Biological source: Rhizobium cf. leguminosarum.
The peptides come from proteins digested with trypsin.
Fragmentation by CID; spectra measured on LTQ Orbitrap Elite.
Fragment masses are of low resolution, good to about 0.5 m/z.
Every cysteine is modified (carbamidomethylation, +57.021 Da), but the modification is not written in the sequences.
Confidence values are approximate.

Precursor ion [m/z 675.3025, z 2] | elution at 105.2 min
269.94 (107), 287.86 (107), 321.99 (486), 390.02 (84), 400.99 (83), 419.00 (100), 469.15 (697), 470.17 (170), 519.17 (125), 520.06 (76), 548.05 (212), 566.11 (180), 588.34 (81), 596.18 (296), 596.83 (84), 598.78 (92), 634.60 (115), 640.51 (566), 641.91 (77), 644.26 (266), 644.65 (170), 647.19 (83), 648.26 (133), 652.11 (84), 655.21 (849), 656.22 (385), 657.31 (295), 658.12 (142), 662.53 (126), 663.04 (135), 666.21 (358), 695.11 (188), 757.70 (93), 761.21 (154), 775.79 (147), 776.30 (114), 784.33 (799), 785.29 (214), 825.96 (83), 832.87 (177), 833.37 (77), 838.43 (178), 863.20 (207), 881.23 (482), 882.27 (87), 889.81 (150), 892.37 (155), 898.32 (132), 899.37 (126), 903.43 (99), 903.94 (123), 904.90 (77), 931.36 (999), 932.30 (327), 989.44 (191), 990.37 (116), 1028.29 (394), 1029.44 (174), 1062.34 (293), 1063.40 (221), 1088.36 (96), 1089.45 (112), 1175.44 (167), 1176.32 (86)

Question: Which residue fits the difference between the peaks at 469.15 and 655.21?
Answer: Gap 186.06: tryptophan (W), residue mass 186.08.

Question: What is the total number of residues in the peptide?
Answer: 10 residues.

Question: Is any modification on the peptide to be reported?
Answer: No modifications to list.

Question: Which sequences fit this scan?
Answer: GTEMFEWFFR (99%)

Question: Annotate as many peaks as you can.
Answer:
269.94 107 b3-H2O
287.86 107 b3
321.99 486 y2
390.02 84 ?
400.99 83 b4-H2O
419.00 100 b4
469.15 697 y3
470.17 170 y3 isotope
519.17 125 ?
520.06 76 ?
548.05 212 b5-H2O
566.11 180 b5
588.34 81 ?
596.18 296 y8^2
596.83 84 ?
598.78 92 ?
634.60 115 ?
640.51 566 ?
641.91 77 ?
644.26 266 ?
644.65 170 ?
647.19 83 ?
648.26 133 ?
652.11 84 ?
655.21 849 y4
656.22 385 y4 isotope
657.31 295 ?
658.12 142 ?
662.53 126 ?
663.04 135 ?
666.21 358 precursor-H2O^2
695.11 188 b6
757.70 93 ?
761.21 154 ?
775.79 147 ?
776.30 114 ?
784.33 799 y5
785.29 214 y5 isotope
825.96 83 ?
832.87 177 ?
833.37 77 ?
838.43 178 ?
863.20 207 b7-H2O
881.23 482 b7
882.27 87 b7 isotope
889.81 150 ?
892.37 155 ?
898.32 132 ?
899.37 126 ?
903.43 99 ?
903.94 123 ?
904.90 77 ?
931.36 999 y6
932.30 327 y6 isotope
989.44 191 ?
990.37 116 ?
1028.29 394 b8
1029.44 174 b8 isotope
1062.34 293 y7
1063.40 221 y7 isotope
1088.36 96 ?
1089.45 112 ?
1175.44 167 b9
1176.32 86 b9 isotope

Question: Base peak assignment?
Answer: mz=931.36; ion=y6; description=the last 6 residues (FEWFFR), charge 1+